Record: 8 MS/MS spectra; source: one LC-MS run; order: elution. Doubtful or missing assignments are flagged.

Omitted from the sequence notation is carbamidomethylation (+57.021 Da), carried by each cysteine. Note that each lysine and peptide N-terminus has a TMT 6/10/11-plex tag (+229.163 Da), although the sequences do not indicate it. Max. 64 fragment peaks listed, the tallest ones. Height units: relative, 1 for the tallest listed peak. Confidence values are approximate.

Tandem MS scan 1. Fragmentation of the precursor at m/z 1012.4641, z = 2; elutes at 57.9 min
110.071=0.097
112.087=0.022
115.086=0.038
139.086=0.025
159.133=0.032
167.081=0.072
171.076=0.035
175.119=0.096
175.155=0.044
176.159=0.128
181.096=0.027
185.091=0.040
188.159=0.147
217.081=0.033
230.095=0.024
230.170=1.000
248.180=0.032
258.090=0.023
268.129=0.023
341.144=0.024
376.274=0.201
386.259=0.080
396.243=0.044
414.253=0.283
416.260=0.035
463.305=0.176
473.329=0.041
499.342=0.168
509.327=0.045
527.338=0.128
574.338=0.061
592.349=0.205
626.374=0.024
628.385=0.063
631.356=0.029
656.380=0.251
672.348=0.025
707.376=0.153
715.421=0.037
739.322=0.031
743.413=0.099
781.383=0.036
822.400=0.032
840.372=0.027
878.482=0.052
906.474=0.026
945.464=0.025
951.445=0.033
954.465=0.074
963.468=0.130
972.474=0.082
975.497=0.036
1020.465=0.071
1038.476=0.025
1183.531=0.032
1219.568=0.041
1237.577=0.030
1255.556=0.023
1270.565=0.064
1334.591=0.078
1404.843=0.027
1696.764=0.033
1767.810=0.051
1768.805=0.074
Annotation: 217.081 int. ES, 230.170 tag ion, 376.274 y1, 386.259 a2, 396.243 b2-H2O, 414.253 b2, 463.305 y2, 499.342 a3, 509.327 b3-H2O, 527.338 b3, 574.338 y3-H2O, 592.349 y3, 628.385 a4, 656.380 b4, 707.376 y4, 715.421 a5, 743.413 b5, 822.400 y5, 878.482 a6, 906.474 b6, 951.445 y6, 963.468 precursor-H3PO4(2+), 975.497 b7-H3PO4, 1020.465 y7-H3PO4, 1183.531 y8-H3PO4, 1219.568 b9-H3PO4, 1270.565 y9-H3PO4, 1334.591 b10-H3PO4
Proposed peptides:
#1 PSIESYS(+79.97)EDDESK [99%]

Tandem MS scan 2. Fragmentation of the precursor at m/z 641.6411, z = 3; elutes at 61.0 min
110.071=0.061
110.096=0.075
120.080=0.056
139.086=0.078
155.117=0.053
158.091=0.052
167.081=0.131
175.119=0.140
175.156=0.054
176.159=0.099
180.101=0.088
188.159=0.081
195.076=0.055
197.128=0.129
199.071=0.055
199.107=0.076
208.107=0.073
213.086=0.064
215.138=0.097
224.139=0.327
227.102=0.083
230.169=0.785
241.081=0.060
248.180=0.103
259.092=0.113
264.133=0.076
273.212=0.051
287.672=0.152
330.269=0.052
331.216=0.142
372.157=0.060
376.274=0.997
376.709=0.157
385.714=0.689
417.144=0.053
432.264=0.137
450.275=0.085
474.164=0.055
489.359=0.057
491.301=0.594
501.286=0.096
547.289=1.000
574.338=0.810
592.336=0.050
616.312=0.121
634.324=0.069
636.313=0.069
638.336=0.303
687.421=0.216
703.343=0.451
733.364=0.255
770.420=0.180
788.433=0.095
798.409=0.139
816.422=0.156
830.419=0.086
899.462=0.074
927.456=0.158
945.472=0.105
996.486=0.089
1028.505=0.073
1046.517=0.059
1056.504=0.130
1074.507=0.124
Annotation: 230.169 tag ion, 331.216 b1, 376.274 y1, 432.264 b2, 491.301 y2, 547.289 b3, 574.338 y3-CH4SO, 616.312 b4-H2O, 634.324 b4, 638.336 y3, 687.421 y4-CH4SO, 703.343 b5-H3PO4, 816.422 b6-H3PO4, 945.472 b7-H3PO4, 1074.507 b8-H3PO4
Proposed peptides:
#1 TTN(+0.98)SS(+79.97)LEEIM(+15.99)DK [35%]

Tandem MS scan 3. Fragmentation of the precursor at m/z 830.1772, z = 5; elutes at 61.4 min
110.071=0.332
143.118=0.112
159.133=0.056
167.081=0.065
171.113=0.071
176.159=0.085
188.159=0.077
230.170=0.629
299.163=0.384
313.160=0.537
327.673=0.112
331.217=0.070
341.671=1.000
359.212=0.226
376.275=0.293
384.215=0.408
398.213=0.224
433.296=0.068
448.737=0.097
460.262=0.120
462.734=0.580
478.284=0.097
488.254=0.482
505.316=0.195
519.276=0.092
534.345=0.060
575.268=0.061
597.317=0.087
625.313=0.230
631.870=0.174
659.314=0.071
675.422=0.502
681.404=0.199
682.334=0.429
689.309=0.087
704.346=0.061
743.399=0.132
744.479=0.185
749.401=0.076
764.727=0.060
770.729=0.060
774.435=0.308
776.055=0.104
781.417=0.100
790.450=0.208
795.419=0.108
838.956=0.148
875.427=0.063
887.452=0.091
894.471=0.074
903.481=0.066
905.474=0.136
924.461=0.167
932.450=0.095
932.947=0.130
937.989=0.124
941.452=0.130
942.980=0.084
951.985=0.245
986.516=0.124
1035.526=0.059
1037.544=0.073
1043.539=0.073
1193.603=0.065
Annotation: 110.071 imm(H), 143.118 int. GI-CO, 171.113 int. GI, 230.170 tag ion, 313.160 b3(2+), 331.217 a1, 341.671 b4(2+), 359.212 b1, 376.275 y1, 398.213 b5(2+), 460.262 a2, 462.734 b6(2+), 488.254 b2, 505.316 y2, 519.276 b7(2+), 597.317 a3, 625.313 b3, 631.870 y7(2+), 675.422 y4, 681.404 y8(2+), 682.334 b4, 774.435 y10(2+), 790.450 y5, 795.419 b5, 838.956 y11(2+), 894.471 y12-H2O(2+), 903.481 y12(2+), 905.474 y6, 924.461 b6, 937.989 y13-H3PO4(2+), 986.516 y14-H3PO4(2+), 1037.544 b7, 1043.539 y15-H3PO4(2+), 1193.603 b9-H3PO4
Proposed peptides:
#1 EEHGIELSS(+79.97)PRHS(+79.97)DNPS(+79.97)EEGEVKDDGLEK [45%]
#2 EEHGIELS(+79.97)S(+79.97)PRHSDNPS(+79.97)EEGEVKDDGLEK [10%]
#3 EEHGIELS(+79.97)SPRHS(+79.97)DNPS(+79.97)EEGEVKDDGLEK [5%]
Localization is not certain.

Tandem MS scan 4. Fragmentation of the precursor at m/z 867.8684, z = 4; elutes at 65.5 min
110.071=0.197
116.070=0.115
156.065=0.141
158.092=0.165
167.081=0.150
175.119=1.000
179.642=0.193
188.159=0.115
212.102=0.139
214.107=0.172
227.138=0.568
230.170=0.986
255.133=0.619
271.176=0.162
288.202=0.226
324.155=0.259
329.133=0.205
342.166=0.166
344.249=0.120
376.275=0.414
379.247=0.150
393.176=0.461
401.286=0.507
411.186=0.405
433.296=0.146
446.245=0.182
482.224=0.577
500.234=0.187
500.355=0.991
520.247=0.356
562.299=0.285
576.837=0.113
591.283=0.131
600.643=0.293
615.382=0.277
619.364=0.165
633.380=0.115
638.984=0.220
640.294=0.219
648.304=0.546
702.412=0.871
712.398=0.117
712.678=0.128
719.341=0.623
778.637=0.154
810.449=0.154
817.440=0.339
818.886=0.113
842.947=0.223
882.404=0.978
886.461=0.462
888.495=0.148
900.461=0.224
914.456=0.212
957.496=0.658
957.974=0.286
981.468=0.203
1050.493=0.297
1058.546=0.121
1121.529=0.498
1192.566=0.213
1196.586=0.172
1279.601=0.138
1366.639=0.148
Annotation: 158.092 y1-NH3, 175.119 y1, 230.170 tag ion, 271.176 y2-NH3, 288.202 y2, 401.286 y3, 500.355 y4, 615.382 y5, 702.412 y6, 712.398 b4-CH4SO, 817.440 y7, 886.461 y8-H3PO4, 957.496 y9-H3PO4, 981.468 b12-NH3(2+), 1058.546 y10-H3PO4
Proposed peptides:
#1 RM(+15.99)ENLKEEEDDDS(+79.97)S(+79.97)TAS(+79.97)DSDVLIR [85%]

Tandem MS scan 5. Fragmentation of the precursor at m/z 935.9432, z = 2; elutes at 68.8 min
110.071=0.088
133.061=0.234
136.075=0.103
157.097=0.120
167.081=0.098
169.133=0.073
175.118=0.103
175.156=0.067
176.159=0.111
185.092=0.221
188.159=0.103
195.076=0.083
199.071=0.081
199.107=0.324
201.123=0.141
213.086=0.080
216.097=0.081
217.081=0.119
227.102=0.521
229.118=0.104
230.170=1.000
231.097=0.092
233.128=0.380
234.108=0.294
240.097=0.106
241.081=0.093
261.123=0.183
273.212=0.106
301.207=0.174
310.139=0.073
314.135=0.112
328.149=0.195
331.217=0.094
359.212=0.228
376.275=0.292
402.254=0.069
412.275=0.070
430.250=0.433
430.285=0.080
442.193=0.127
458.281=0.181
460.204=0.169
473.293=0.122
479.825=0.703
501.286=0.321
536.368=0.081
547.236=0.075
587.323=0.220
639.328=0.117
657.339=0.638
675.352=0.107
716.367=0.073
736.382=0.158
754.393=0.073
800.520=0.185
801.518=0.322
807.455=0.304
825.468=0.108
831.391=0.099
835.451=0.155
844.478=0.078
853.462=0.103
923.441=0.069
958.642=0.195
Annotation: 133.061 y1, 136.075 imm(Y), 216.097 y2-H2O, 217.081 y2-NH3, 230.170 tag ion, 234.108 y2, 273.212 a1, 301.207 b1, 310.139 int. PET-H2O, 314.135 int. SPE, 328.149 int. PET, 402.254 a2, 430.250 b2, 442.193 y4-H2O, 460.204 y4, 473.293 a3, 501.286 b3, 547.236 y5, 657.339 b5-H3PO4, 754.393 b6-H3PO4, 853.462 b7-H3PO4
Proposed peptides:
#1 AEASS(+79.97)PVPYLSPETN [50%]
#2 AEASSPVPYLS(+79.97)PETN [25%]
#3 AEASSPVPY(+79.97)LSPETN [15%]
#4 AEAS(+79.97)SPVPYLSPETN [10%]
Localization is not certain.

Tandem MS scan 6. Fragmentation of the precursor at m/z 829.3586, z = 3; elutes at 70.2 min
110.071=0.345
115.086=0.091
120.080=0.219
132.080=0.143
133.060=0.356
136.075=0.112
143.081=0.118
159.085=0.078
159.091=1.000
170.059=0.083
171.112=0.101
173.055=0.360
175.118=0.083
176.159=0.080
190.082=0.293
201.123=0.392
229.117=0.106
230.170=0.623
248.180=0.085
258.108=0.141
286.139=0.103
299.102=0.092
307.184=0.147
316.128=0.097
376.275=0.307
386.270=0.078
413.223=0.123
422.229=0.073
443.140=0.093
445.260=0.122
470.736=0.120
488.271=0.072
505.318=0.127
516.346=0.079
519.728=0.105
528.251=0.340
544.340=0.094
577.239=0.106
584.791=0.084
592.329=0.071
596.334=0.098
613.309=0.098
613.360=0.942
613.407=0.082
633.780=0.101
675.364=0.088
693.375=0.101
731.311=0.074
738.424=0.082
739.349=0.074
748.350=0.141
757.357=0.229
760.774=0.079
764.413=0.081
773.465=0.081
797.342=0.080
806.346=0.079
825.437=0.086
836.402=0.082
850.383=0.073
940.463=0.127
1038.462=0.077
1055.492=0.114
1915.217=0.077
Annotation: 115.086 int. AA-CO, 133.060 y1, 143.081 int. AA, 159.091 imm(W), 171.112 int. LG, 173.055 y2-NH3, 190.082 y2, 201.123 int. DL-CO, 229.117 int. DL, 230.170 tag ion, 258.108 int. AAD, 286.139 y3-NH3, 307.184 b4-H3PO4(2+), 316.128 int. WE, 386.270 b1, 413.223 b6-H3PO4(2+), 443.140 int. PDDD, 470.736 b7-H3PO4(2+), 516.346 a3, 519.728 b7(2+), 528.251 b8-H3PO4(2+), 544.340 b3, 577.239 b8(2+), 584.791 b9-H3PO4(2+), 613.309 b10-H3PO4(2+), 613.360 b4-H3PO4, 633.780 b9(2+), 757.357 b13-H3PO4(2+), 797.342 b13-H2O(2+), 806.346 b13(2+), 825.437 b6-H3PO4, 940.463 b7-H3PO4, 1055.492 b8-H3PO4
Proposed peptides:
#1 RSAS(+79.97)PDDDLGSSNWEAADLGN [98%]

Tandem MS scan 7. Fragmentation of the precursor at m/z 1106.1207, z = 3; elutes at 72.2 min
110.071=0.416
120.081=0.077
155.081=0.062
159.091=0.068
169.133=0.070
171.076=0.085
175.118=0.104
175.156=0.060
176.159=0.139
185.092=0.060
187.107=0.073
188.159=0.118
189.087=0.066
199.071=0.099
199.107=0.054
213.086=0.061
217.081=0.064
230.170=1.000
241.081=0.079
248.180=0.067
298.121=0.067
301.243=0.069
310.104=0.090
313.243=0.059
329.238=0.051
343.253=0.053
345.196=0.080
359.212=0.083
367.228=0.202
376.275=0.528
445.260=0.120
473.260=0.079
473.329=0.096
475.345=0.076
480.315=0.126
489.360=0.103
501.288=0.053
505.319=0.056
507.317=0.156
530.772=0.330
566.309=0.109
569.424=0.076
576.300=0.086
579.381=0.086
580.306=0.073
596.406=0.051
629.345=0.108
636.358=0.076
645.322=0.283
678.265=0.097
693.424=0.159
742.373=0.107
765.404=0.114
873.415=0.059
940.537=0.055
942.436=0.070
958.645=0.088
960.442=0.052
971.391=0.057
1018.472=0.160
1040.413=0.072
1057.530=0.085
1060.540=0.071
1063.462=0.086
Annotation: 110.071 imm(H), 120.081 imm(F), 230.170 tag ion, 367.228 b1, 376.275 y1, 473.260 b6(2+), 480.315 b2, 507.317 y2, 530.772 b7(2+), 579.381 b3, 580.306 b8(2+), 636.358 y3, 645.322 b9-NH3(2+), 693.424 b4, 765.404 y4, 1060.540 b7
Proposed peptides:
#1 HIVNHDDVFEES(+79.97)EELS(+79.97)S(+79.97)DEEMK [80%]

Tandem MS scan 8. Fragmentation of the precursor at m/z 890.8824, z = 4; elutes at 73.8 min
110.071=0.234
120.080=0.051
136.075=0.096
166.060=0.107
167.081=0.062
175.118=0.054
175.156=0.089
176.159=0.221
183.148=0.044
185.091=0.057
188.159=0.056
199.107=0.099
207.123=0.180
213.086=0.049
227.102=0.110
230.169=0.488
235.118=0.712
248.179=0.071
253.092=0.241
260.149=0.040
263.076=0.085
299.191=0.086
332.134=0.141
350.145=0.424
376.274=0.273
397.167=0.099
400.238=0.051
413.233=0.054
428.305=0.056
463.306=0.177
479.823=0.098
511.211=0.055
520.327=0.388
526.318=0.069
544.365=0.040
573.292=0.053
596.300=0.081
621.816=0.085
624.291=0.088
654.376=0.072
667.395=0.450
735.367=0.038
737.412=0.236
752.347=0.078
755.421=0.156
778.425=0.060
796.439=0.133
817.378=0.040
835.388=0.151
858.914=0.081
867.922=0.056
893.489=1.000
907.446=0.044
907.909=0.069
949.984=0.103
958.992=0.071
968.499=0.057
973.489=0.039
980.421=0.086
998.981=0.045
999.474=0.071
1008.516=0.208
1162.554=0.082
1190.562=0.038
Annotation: 110.071 imm(H), 120.080 imm(F), 185.091 int. DP-CO, 199.107 int. PE-CO, 207.123 int. PH-CO, 213.086 int. DP, 227.102 int. PE, 230.169 tag ion, 235.118 int. PH, 253.092 int. HD, 350.145 int. PHD, 376.274 y1, 397.167 b1, 413.233 b3-H3PO4, 463.306 y2, 511.211 b3, 520.327 y3, 526.318 b4-H3PO4, 573.292 y8(2+), 596.300 a4, 621.816 y9(2+), 624.291 b4, 654.376 b5-H3PO4, 667.395 y4, 752.347 b5, 778.425 y5-H2O, 796.439 y5, 835.388 b6-H3PO4, 893.489 y6, 1008.516 y7
Proposed peptides:
#1 S(+79.97)GGLQT(+79.97)PECLS(+79.97)REGS(+79.97)PIPHDPEFGSK [98%]

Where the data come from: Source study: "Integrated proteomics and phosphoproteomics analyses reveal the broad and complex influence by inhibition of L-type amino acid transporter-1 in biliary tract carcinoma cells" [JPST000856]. The sample was obtained from Homo sapiens. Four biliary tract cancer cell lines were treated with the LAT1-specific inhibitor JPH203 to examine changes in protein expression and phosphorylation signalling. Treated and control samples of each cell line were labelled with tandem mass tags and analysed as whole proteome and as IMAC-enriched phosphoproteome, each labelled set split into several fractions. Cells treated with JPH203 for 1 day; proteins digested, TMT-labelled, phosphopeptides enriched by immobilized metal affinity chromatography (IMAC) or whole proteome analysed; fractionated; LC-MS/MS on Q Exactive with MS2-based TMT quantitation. The proteins were cleaved with trypsin. MS instrument: Q Exactive.